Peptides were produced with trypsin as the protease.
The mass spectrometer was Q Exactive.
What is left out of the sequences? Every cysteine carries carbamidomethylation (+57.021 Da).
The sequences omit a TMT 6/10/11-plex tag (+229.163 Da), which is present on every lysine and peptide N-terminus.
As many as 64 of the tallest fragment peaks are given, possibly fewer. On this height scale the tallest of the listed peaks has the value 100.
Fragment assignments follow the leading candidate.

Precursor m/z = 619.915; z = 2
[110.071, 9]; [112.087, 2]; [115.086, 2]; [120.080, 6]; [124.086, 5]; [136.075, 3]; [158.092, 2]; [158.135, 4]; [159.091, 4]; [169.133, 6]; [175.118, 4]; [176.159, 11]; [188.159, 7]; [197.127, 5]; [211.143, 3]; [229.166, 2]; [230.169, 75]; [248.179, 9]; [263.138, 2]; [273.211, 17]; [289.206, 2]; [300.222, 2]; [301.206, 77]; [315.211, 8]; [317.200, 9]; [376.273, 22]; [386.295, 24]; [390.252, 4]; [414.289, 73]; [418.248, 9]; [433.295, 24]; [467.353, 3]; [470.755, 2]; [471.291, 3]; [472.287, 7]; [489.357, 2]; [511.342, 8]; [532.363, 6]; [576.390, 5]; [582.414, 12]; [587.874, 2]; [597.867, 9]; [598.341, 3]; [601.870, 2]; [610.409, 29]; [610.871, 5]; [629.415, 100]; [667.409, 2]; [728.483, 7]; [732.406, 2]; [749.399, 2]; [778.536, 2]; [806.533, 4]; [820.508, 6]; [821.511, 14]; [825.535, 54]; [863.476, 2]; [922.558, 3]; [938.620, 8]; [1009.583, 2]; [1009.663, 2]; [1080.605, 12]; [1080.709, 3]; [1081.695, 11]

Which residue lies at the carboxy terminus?
Lysine, i.e. K.

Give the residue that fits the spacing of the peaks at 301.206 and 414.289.
A gap of 113.083 fits leucine or isoleucine (L/I), residue mass 113.084.

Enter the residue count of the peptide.
8 residues.

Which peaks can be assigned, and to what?
376.27	y1 +K
433.30	y2 +G
532.36	y3 +V
629.42	y4 +P
315.21	y4 2+
728.48	y5 +V
825.54	y6 +P
938.62	y7 +L
301.21	b1 +A
414.29	b2 +L
511.34	b3 +P
610.41	b4 +V
806.53	b6 +PV
273.21	a1
386.30	a2
582.41	a4
778.54	a6
169.13	internal PV-CO
197.13	internal PV
211.14	internal LP
230.17	cleaved tag

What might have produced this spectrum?
ALPVPVGK
Assignment confidence: secure

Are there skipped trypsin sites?
None.

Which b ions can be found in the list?
b1, b2, b3, b4 and b6.